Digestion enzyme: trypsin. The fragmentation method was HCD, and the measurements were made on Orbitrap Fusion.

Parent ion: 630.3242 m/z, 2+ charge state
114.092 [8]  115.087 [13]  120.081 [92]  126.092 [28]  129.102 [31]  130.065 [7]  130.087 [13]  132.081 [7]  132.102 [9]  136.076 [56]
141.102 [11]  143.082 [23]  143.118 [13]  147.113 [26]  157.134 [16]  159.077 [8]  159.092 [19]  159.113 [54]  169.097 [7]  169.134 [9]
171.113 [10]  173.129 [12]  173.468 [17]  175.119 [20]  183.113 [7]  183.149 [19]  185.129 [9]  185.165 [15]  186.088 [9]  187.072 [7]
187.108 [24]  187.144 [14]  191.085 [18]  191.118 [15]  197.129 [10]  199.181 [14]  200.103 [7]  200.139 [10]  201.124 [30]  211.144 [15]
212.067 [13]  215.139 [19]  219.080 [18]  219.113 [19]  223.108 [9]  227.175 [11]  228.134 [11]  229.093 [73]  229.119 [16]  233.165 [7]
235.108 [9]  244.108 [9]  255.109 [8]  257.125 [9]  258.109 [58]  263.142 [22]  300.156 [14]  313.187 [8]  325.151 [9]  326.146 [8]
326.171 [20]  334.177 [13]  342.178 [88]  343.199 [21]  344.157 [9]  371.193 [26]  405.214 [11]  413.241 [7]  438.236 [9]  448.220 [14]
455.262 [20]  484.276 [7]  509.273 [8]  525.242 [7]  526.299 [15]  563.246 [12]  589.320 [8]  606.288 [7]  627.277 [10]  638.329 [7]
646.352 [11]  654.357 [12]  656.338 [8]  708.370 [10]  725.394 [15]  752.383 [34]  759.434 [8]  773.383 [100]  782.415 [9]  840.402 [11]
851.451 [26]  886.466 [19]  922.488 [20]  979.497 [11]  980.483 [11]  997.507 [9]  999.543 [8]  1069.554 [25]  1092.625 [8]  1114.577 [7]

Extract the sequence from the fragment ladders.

The precursor appears at m/z 630.3242 with charge 2+; its neutral mass is 1258.634 Da.

y ions, from the C-terminus, starting at water plus a proton (19.018):
y1 132.102: +113.084 = L/I
y2 263.142: +131.040 = M
y 606.288: +343.146 = a gap of unknown composition
Intact peptide (MH+) less the final y ion: 653.35 = a gap of unknown composition

b ladder (N-terminus first), start = proton (1.007):
b2 229.093: +228.086 = a gap that may be M + P, or N + N (this step gives no order)
b3 342.178: +113.085 = L/I
b4 455.262: +113.084 = L/I
b5 526.299: +71.037 = A
b6 654.357: +128.058 = Q
b7 725.394: +71.037 = A
b8 782.415: +57.021 = G
b10 997.507: +215.092 = a gap that may be N + T, or Q + S (this step gives no order)
The whole peptide (MH+ - H2O) lies 244.12 above the last b ion, matching a gap that may be F + P, or L/I + M (this step gives no order)

These singly charged ions give only part of the sequence: [228.086]LLAQAG[215.092]ML. L is written for L/I.

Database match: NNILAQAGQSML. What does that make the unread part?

228.086 Da is NN, whose residues add up to 228.086.
215.092 Da is QS, whose residues add up to 215.091.
Calculated mass 1258.634 Da; observed 1258.634 Da.

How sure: 99%
Assigned peaks:
132.102: y1+
263.142: y2+
606.288: y6+
229.093: b2+
342.178: b3+
455.262: b4+
526.299: b5+
654.357: b6+
725.394: b7+
782.415: b8+
997.507: b10+
114.092: y1-H2O+
212.067: b2-NH3+
325.151: b3-NH3+
438.236: b4-NH3+
509.273: b5-NH3+
708.370: b7-NH3+
979.497: b10-H2O+
980.483: b10-NH3+